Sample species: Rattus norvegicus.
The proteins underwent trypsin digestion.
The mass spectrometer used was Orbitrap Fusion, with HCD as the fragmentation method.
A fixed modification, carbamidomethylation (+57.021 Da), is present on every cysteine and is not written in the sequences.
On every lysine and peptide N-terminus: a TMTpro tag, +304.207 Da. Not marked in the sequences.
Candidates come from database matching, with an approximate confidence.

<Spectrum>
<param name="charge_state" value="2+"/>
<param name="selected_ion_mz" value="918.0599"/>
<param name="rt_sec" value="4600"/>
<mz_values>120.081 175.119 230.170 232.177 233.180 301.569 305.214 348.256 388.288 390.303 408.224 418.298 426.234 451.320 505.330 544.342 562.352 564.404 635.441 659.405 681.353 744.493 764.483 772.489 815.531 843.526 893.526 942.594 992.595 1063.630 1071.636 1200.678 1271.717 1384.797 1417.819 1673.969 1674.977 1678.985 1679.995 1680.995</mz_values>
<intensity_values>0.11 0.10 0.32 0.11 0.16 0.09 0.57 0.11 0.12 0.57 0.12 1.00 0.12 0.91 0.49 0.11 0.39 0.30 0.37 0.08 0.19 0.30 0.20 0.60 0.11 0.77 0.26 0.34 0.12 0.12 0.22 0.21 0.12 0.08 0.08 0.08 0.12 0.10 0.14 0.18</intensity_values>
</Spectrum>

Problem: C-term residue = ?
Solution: Residue: lysine (K).

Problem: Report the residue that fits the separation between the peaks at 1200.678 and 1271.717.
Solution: Subtraction gives 71.039, which matches the residue mass of alanine (A) (71.037).

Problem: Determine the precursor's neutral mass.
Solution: Using (m/z − 1.00728) × 2, the mass is 1834.105 Da.

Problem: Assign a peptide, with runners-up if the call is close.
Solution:
1. LSGPLAVEEALK 99%

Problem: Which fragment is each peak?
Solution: 451.320 y1 +K, 564.404 y2 +L, 635.441 y3 +A, 764.483 y4 +E, 893.526 y5 +E, 992.595 y6 +V, 1063.630 y7 +A, 1417.819 y11, 418.298 b1 +L, 505.330 b2 +S, 562.352 b3 +G, 659.405 b4 +P, 772.489 b5 +L, 843.526 b6 +A, 942.594 b7 +V, 1071.636 b8 +E, 1200.678 b9 +E, 1271.717 b10 +A, 1384.797 b11 +L, 544.342 b3-H2O, 390.303 a1, 744.493 a5, 815.531 a6, 305.214 cleaved tag

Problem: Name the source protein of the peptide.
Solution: F-actin monooxygenase (Mical3, A0A8I6A4K7), residues 1512 to 1523; number of other genes with the same peptide: 1.